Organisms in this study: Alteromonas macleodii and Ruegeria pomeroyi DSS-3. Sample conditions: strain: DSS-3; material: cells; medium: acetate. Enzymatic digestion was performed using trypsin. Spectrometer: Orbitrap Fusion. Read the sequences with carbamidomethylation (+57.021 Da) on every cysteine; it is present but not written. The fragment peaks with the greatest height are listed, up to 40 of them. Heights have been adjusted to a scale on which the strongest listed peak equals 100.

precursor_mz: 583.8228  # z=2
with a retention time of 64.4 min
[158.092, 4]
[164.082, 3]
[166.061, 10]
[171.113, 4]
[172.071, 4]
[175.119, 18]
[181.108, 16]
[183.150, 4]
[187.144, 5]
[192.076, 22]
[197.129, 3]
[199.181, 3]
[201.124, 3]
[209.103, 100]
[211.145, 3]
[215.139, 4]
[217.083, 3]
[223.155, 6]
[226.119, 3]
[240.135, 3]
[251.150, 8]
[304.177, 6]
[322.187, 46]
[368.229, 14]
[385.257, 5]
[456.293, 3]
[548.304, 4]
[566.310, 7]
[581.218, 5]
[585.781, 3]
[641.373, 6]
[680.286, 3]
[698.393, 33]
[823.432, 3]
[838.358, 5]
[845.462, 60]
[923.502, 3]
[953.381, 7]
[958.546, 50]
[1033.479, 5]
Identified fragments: [(158.09, "y1-NH3"), (172.07, "internal GGG"), (175.12, "y1"), (181.11, "a2"), (183.15, "internal PL-CO"), (209.10, "b2"), (211.15, "internal PL"), (223.16, "internal HL-CO"), (240.14, "internal AAP"), (251.15, "internal HL"), (304.18, "b3-H2O"), (322.19, "b3"), (368.23, "y3-NH3"), (385.26, "y3"), (456.29, "y4"), (548.30, "y11²⁺"), (641.37, "y7"), (698.39, "y8"), (845.46, "y9"), (958.55, "y10")]
Peptide matches:
1. AHLFGGGAAPLR 0.99
Formula: C53H83N17O13
Mass error: -3.9 ppm
Cleavages seen: 8 of 11
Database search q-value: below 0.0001
Protein match: MmgE/PrpD family protein (SPO2095, Q5LRN0)
Location: 62-73
Taxon: Ruegeria pomeroyi
Order not fixed by the main ion series: G6-A8, P10-L11